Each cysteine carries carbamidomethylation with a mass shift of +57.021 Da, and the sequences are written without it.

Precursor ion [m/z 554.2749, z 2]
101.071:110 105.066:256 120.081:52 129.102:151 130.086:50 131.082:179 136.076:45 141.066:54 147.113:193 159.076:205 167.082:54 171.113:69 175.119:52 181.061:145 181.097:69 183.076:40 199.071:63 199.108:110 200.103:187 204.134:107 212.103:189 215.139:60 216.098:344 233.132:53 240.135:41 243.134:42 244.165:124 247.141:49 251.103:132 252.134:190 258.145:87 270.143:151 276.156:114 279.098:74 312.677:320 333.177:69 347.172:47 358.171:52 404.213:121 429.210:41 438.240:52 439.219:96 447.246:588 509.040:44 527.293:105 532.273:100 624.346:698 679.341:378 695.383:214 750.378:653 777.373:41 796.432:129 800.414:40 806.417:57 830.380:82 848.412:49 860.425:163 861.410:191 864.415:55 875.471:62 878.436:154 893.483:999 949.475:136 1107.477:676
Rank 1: ASAQAFQAEGK (prob. 0.99)
Modifications: none
Calculated monoisotopic mass: 1106.5356 Da
Precursor mass error: -0.4 ppm
Bond coverage: 9 of 10
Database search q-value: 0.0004
Precursor neutral mass: 1106.535 Da
Explained peaks:
750.378 y7
679.341 y6
159.076 b2
147.113 y1
861.410 y8-NH3
212.103 b3-H2O
131.082 a2
860.425 y8-H2O
878.436 y8
129.102 y1-H2O
949.475 y9
404.213 y4
101.071 immonium Q
204.134 y2
532.273 y5
333.177 y3
141.066 b2-H2O
120.081 immonium F
358.171 b4
130.086 y1-NH3
347.172 int(QAF)
429.210 b5

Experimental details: Source species: Nicotiana benthamiana. Conditions of this sample: material: leaf nuclear fractions and isolated Cajal bodies; extract: fluorescence-activated sorted nuclei and particles, crosslink reversed; method: label-free, Orbitrap Exploris 480, top20 HCD; pooled peak list. The digesting enzyme was trypsin. These are deconvoluted peaks, so an ion of higher charge, the precursor included, can appear at its 1+ m/z.